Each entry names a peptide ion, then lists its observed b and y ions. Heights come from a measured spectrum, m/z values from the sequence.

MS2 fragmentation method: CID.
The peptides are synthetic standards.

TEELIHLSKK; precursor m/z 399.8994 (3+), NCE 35
(147.1128, 1) y1
(231.0975, 16) b2
(306.6950, 2) y5(2+)
(360.1401, 3) b3
(362.2398, 4) y3
(363.2371, 3) y6(2+)
(419.7791, 7) y7(2+)
(475.3239, 32) y4
(484.3004, 100) y8(2+)
(526.2928, 2) b9(2+)
(548.8217, 11) y9(2+)
(612.3828, 1) y5

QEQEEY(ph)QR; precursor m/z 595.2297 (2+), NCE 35
(175.1190, 12) y1
(258.1085, 20) b2
(303.1775, 21) y2
(386.1670, 7) b3
(402.6498, 1) y5(2+)
(466.6791, 30) y6(2+)
(515.2096, 11) b4
(531.2004, 9) y7(2+)
(546.2072, 100) y3
(675.2498, 85) y4
(804.2924, 25) y5
(887.2819, 4) b6
(1015.3405, 66) b7

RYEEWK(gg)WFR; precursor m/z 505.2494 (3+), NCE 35
(175.1190, 32) y1
(225.1108, 1) b3(2+)
(254.6370, 7) y3(2+)
(289.6321, 1) b4(2+)
(320.1717, 8) b2
(322.1874, 76) y2
(375.7059, 67) y4(2+)
(382.6718, 8) b5(2+)
(449.2143, 39) b3
(468.7456, 71) y5(2+)
(508.2667, 9) y3
(533.2668, 7) y6(2+)
(578.2569, 100) b4
(596.7803, 22) b7(2+)
(597.7881, 10) y7(2+)
(670.3146, 23) b8(2+)
(679.3198, 1) y8(2+)
(750.4045, 37) y4
(764.3362, 97) b5
(936.4839, 3) y5
(1006.4741, 5) b6

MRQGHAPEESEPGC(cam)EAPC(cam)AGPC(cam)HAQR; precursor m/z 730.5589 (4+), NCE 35
(260.1307, 2) b7(3+)
(305.6476, 2) b5(2+)
(341.1661, 5) b6(2+)
(374.2146, 2) y3
(384.6821, 2) y6(2+)
(385.1712, 2) y10(3+)
(413.1928, 6) y7(2+)
(448.7114, 4) y8(2+)
(454.2138, 7) b8(2+)
(469.5421, 3) b13(3+)
(473.2289, 1) b4
(505.2079, 2) y13(3+)
(511.2736, 4) y4
(518.7351, 11) b9(2+)
(524.2151, 2) y14(3+)
(528.7267, 2) y9(2+)
(556.5660, 35) y15(3+)
(562.2511, 6) b10(2+)
(577.2531, 39) y10(2+)
(589.5789, 5) b16(3+)
(610.2878, 12) b5
(612.7717, 15) y11(2+)
(626.7724, 64) b11(2+)
(628.5909, 3) y17(3+)
(671.3042, 2) y5
(677.2930, 16) y12(2+)
(681.3250, 40) b6
(698.9524, 6) b19(3+)
(703.8095, 10) b13(2+)
(714.6193, 13) y19(3+)
(717.9595, 5) b20(3+)
(746.9702, 17) y20(3+)
(750.3105, 2) b21(3+)
(757.3083, 4) y13(2+)
(768.3570, 7) y6
(770.6492, 8) y21(3+)
(783.8248, 3) b14(2+)
(785.8190, 8) y14(2+)
(825.3784, 7) y7
(834.3454, 100) y15(2+)
(835.3427, 39) y23(3+)
(848.3461, 11) b15(2+)
(849.3403, 3) b23(3+)
(873.0193, 3) b24(3+)
(883.8647, 15) b16(2+)
(896.4155, 9) y8
(898.8667, 6) y16(2+)
(907.4203, 2) b8
(915.7056, 2) b25(3+)
(930.0626, 2) y25(3+)
(942.3827, 12) y17(2+)
(1006.9040, 5) y18(2+)
(1012.4064, 1) b18(2+)
(1056.4462, 3) y9
(1071.4253, 3) y19(2+)
(1076.4357, 3) b20(2+)
(1119.9517, 5) y20(2+)
(1153.4989, 15) y10
(1155.4702, 2) y21(2+)
(1224.5361, 1) y11
(1252.5375, 10) b11
(1513.6093, 1) y13

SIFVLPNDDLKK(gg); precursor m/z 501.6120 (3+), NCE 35
(201.1234, 13) b2
(261.1557, 2) y1
(348.1918, 7) b3
(447.2602, 7) b4
(472.2458, 41) y7(2+)
(528.7878, 30) y8(2+)
(560.3442, 7) b5
(578.3220, 18) y9(2+)
(651.8563, 100) y10(2+)
(943.4843, 3) y7

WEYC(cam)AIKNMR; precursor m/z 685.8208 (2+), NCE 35
(306.1594, 2) y2
(316.1292, 17) b2
(366.7129, 2) y6(2+)
(420.2024, 22) y3
(446.7282, 7) y7(2+)
(476.2233, 5) b7(2+)
(479.1925, 13) b3
(528.2599, 100) y8(2+)
(548.2973, 48) y4
(592.7812, 10) y9(2+)
(598.7650, 9) b9(2+)
(639.2231, 8) b4
(661.3814, 36) y5
(710.2603, 6) b5
(732.4185, 31) y6
(823.3444, 13) b6
(892.4492, 42) y7
(951.4393, 4) b7
(1055.5125, 59) y8
(1065.4822, 3) b8
(1184.5551, 3) y9
(1196.5227, 7) b9

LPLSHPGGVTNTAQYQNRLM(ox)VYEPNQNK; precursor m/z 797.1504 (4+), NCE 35
(261.1557, 1) y2
(300.6586, 2) y5(2+)
(429.7452, 3) b9(2+)
(446.7116, 3) y7(2+)
(480.2691, 6) b10(2+)
(503.2572, 2) y4
(507.9208, 1) y12(3+)
(537.2905, 4) b11(2+)
(548.3191, 8) b5
(550.6070, 1) y13(3+)
(569.7635, 6) y9(2+)
(587.8144, 13) b12(2+)
(600.3100, 24) y5
(604.9614, 6) y14(3+)
(623.3329, 21) b13(2+)
(626.3055, 3) y10(2+)
(645.3719, 10) b6
(647.6476, 8) y15(3+)
(671.3267, 7) y16(3+)
(683.3606, 8) b19(3+)
(687.3622, 13) b14(2+)
(702.3933, 1) b7
(704.3561, 5) y11(2+)
(705.0092, 10) y17(3+)
(729.3526, 10) y6
(732.3724, 25) b20(3+)
(743.0236, 4) y18(3+)
(759.4148, 7) b8
(761.3776, 19) y12(2+)
(765.3952, 31) b21(3+)
(768.8939, 23) b15(2+)
(776.7061, 15) y19(3+)
(819.7496, 4) b22(3+)
(825.4069, 32) y13(2+)
(828.7360, 2) y21(3+)
(832.9232, 6) b16(2+)
(847.7432, 2) y22(3+)
(858.4832, 8) b9
(862.7639, 13) b23(3+)
(880.0941, 21) y23(3+)
(889.9446, 6) b17(2+)
(892.4159, 13) y7
(895.1147, 1) b24(3+)
(906.9385, 72) y14(2+)
(933.1291, 2) b25(3+)
(954.7911, 3) y25(3+)
(959.5309, 5) b10
(967.9952, 6) b18(2+)
(970.9678, 100) y15(2+)
(975.8152, 2) b26(3+)
(991.4843, 9) y8
(992.4858, 17) y26(3+)
(1006.4863, 40) y16(2+)
(1013.8296, 4) b27(3+)
(1024.5372, 18) b19(2+)
(1057.0103, 11) y17(2+)
(1073.5739, 5) b11
(1098.0549, 9) b20(2+)
(1114.0316, 11) y18(2+)
(1138.5198, 8) y9
(1147.5891, 13) b21(2+)
(1164.5555, 4) y19(2+)
(1174.6215, 2) b12
(1229.1208, 1) b22(2+)
(1245.6586, 5) b13
(1251.6038, 1) y10
(1293.6421, 5) b23(2+)
(1373.7172, 2) b14

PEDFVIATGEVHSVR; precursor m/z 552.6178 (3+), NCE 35
(175.1190, 2) y1
(227.1026, 14) b2
(249.6428, 6) y4(2+)
(274.1874, 2) y2
(299.1770, 7) y5(2+)
(342.1296, 20) b3
(361.2194, 19) y3
(363.6983, 2) y6(2+)
(392.2090, 13) y7(2+)
(442.7329, 22) y8(2+)
(478.2514, 28) y9(2+)
(489.1980, 10) b4
(498.2783, 33) y4
(534.7935, 21) y10(2+)
(584.3276, 26) y11(2+)
(588.2664, 24) b5
(597.3467, 15) y5
(648.3170, 13) b12(2+)
(657.8619, 25) y12(2+)
(691.8329, 3) b13(2+)
(701.3505, 17) b6
(715.3754, 100) y13(2+)
(726.3893, 9) y6
(741.3672, 2) b14(2+)
(772.3876, 13) b7
(779.8966, 35) y14(2+)
(783.4108, 26) y7
(873.4352, 2) b8
(884.4584, 21) y8
(955.4955, 16) y9
(1059.4993, 5) b10
(1068.5796, 5) y10
(1158.5677, 2) b11

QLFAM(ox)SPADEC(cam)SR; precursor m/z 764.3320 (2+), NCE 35
(242.1499, 4) b2
(262.1510, 2) y2
(389.2183, 10) b3
(422.1816, 16) y3
(460.2554, 2) b4
(534.7079, 6) y9(2+)
(551.2242, 27) y4
(570.2264, 16) y10(2+)
(607.2908, 8) b5
(643.7606, 41) y11(2+)
(666.2512, 16) y5
(694.3229, 10) b6
(700.3027, 10) y12(2+)
(737.2883, 12) y6
(834.3411, 100) y7
(862.4128, 4) b8
(921.3730, 100) y8
(977.4397, 8) b9
(1068.4084, 31) y9
(1106.4823, 4) b10
(1139.4456, 33) y10
(1286.5140, 27) y11

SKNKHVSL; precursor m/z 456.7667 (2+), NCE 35
(132.1019, 2) y1
(216.1343, 22) b2
(219.1339, 34) y2
(318.2024, 7) y3
(330.1772, 12) b3
(347.7034, 50) b6(2+)
(349.2032, 3) y6(2+)
(391.2194, 100) b7(2+)
(413.2507, 6) y7(2+)
(583.3562, 11) y5
(595.3311, 7) b5
(694.3995, 51) b6
(697.3992, 55) y6
(781.4315, 3) b7

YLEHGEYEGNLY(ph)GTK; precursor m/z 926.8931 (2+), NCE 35
(305.1819, 6) y3
(406.1973, 1) b3
(446.6954, 1) b7(2+)
(543.2562, 15) b4
(548.2116, 15) y4
(600.2776, 6) b5
(655.7687, 2) y11(2+)
(661.2957, 12) y5
(724.2981, 100) y12(2+)
(729.3203, 25) b6
(775.3386, 6) y6
(788.8194, 8) y13(2+)
(803.3165, 3) b13(2+)
(832.3600, 45) y7
(845.3615, 13) y14(2+)
(853.8403, 8) b14(2+)
(892.3835, 25) b7
(961.4026, 13) y8
(1021.4261, 27) b8
(1078.4476, 5) b9
(1124.4659, 37) y9
(1192.4906, 9) b10
(1253.5085, 6) y10
(1305.5746, 17) b11
(1310.5300, 54) y11
(1447.5890, 9) y12
(1548.6042, 10) b12
(1576.6316, 1) y13
(1605.6257, 2) b13
(1689.7156, 4) y14

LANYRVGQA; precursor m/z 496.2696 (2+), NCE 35
(185.1284, 62) b2
(218.1135, 10) y2
(275.1350, 10) y3
(299.1714, 10) b3
(359.2057, 10) b6(2+)
(374.2034, 29) y4
(404.2090, 38) y7(2+)
(439.7276, 14) y8(2+)
(451.7458, 100) b8(2+)
(462.2347, 14) b4
(530.3045, 24) y5
(618.3358, 48) b5
(693.3679, 29) y6
(717.4042, 29) b6
(774.4257, 14) b7
(807.4108, 100) y7
(878.4479, 10) y8

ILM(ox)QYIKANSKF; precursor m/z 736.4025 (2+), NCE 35
(227.1754, 5) b2
(294.1812, 12) y2
(374.2108, 17) b3
(381.2133, 10) y3
(495.2562, 14) y4
(502.2694, 10) b4
(546.2995, 2) b9(2+)
(549.8007, 5) y9(2+)
(566.2933, 33) y5
(589.8156, 10) b10(2+)
(623.3184, 100) y10(2+)
(653.8630, 55) b11(2+)
(665.3327, 33) b5
(679.8605, 45) y11(2+)
(694.3882, 48) y6
(778.4167, 29) b6
(807.4723, 40) y7
(906.5117, 5) b7
(970.5356, 26) y8
(977.5488, 17) b8
(1091.5918, 24) b9
(1098.5942, 21) y9
(1178.6238, 17) b10
(1245.6296, 7) y10